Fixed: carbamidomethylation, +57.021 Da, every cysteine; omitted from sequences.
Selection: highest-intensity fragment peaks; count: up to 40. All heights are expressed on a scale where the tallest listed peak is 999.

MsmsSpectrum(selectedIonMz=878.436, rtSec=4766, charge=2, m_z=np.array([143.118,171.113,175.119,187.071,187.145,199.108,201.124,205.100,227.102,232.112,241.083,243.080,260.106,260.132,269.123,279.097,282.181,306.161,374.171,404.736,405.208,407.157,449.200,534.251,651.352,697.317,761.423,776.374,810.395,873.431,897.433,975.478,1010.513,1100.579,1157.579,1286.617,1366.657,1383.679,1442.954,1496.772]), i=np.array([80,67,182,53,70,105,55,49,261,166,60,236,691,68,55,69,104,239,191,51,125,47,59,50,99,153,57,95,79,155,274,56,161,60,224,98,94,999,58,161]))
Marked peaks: 175.119 is y1+, 199.108 is int. PE-CO, 201.124 is int. LS, 227.102 is int. PE, 232.112 is a2+, 260.106 is b2+, 374.171 is int. PEF, 405.208 is y3+, 534.251 is y4+, 697.317 is y5+, 810.395 is y6+, 897.433 is y7+, 1010.513 is y8+, 1157.579 is y9+, 1286.617 is y10+, 1366.657 is y11-NH3+, 1383.679 is y11+, 1496.772 is y12+
Likeliest peptide: VCIPEFLSLYETER
Reliability: secure, 99%
Modified residues: only the fixed ones
Chemical formula: C79H122N18O25S
Theoretical neutral mass: 1754.8549 Da
Explained intensity: 68%
Cleavages seen: 11 of 13
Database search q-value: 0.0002
Organism: Madurella mycetomatis
Measured neutral mass: 1754.857 Da
Termini: one end was not made by the enzyme

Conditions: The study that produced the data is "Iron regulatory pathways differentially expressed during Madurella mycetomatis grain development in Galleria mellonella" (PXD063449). Sample origin: Madurella mycetomatis. The sample: strain: MM55; material: mycelia; treatment: iron limitation; time: 7 days; medium: iron-deplete yeast nitrogen base with glucose and glutamine, pH 6.5; extract: SDS lysate, FASP tryptic digest. Cleavage enzyme: trypsin. MS/MS on Q Exactive, fragmentation by HCD.